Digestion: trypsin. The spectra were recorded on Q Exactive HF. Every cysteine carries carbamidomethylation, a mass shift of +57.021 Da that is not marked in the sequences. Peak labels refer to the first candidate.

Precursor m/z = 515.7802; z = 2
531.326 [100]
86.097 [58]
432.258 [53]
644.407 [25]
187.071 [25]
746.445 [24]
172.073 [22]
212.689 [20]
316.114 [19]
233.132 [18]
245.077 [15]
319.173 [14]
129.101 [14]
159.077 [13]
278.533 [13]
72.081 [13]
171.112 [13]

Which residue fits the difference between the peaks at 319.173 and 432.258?
gap=113.085; residue=leucine or isoleucine (L/I); residue mass=113.084

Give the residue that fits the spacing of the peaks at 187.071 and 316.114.
Taking the difference yields 129.043, in agreement with glutamate (E), residue mass 129.043.

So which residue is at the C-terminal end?
Arginine, symbol R.

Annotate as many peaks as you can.
y3 at 319.17, y4 at 432.26, y5 at 531.33, y6 at 644.41, b2 at 187.07, b3 at 316.11, a2 at 159.08, internal-DE at 245.08, imm(V) at 72.08, imm(L/I) at 86.10

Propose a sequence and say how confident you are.
ADEALVISGR
P(correct): 0.99
Other possibilities: none found